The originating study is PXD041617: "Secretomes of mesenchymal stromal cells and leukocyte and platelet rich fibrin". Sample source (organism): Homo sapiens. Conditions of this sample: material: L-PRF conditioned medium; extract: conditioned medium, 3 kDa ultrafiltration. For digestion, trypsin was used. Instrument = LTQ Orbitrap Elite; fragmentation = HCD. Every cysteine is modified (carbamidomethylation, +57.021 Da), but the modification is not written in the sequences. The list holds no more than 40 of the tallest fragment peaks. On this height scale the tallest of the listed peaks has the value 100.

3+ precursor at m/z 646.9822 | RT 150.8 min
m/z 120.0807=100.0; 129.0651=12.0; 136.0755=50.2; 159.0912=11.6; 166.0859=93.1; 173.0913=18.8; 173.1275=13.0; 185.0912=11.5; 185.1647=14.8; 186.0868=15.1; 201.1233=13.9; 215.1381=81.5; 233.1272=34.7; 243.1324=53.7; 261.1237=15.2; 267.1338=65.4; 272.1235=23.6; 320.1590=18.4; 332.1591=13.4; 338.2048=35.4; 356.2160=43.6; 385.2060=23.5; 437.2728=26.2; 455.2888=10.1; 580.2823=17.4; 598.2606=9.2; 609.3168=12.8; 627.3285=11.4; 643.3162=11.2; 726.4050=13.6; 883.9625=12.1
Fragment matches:
120.0807 → immonium F
166.0859 → y1
215.1381 → a2
267.1338 → y2
243.1324 → b2
136.0755 → immonium Y
356.2160 → b3
338.2048 → b3-H2O
233.1272 → int PY-CO
437.2728 → b4-H2O
272.1235 → int VGD
385.2060 → int LVGD
173.0913 → int AT
320.1590 → y3-H2O
580.2823 → y5-H2O
261.1237 → int PY
186.0868 → int GQ
201.1233 → int TV
726.4050 → b7
332.1591 → int PYA
173.1275 → int TV-CO
609.3168 → b6-H2O
627.3285 → b6
455.2888 → b4
Proposed peptide: EILVGDVGQTVDDPYATF
Match probability: 90%
Not ruled out: none in contention
Formula: C87H131N19O31; Bonds covered: 7 of 17; Species: Homo sapiens; Peptide ends: one end was not made by the enzyme